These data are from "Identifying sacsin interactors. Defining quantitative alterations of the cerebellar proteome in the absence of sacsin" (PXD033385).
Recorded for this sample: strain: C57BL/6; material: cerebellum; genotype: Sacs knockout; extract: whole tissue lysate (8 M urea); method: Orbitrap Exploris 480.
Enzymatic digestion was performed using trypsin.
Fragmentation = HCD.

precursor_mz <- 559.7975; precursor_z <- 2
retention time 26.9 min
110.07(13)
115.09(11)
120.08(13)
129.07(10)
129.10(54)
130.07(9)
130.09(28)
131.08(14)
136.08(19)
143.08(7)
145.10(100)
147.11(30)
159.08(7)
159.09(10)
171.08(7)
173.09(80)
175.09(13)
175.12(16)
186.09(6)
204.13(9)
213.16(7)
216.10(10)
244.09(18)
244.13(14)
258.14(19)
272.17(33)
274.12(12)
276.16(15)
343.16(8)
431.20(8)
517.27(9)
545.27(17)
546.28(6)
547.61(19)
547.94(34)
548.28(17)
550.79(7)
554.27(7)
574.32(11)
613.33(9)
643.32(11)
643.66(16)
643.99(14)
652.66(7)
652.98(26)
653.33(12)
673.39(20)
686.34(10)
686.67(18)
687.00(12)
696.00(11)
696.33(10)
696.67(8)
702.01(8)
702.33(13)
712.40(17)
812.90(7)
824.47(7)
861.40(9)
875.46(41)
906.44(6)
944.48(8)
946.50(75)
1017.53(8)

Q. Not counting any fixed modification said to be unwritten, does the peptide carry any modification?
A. The answer is no.

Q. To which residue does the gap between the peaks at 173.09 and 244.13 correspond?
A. Delta = 71.04; match: alanine (A) (residue mass 71.04).

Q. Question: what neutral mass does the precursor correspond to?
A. A neutral mass of 1117.580 Da follows from (m/z − 1.00728) × 2.

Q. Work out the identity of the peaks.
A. y1+ at 147.11, y2+ at 276.16, y7+ at 875.46, y8+ at 946.50, y9+ at 1017.53, b2+ at 173.09, b3+ at 244.13, y1-H2O+ at 129.10, y1-NH3+ at 130.09, y2-H2O+ at 258.14, a2+ at 145.10, prec-H2O++ at 550.79

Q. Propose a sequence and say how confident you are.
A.
#1 TAAINQMLEK, probability 98%

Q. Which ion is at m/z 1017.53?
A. m/z 1017.53 is y9+: the last 9 residues (AAINQMLEK), charge 1+.

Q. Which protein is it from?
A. Isoform 4 of Dynein axonemal heavy chain 14 (DNAH14, Q0VDD8-4, Homo sapiens), residues 2343 to 2352.

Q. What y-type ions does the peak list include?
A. y1, y2, y7, y8 and y9.

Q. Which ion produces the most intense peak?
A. m/z 145.10 represents a2+, namely the first 2 residues (TA), charge 1+, minus CO.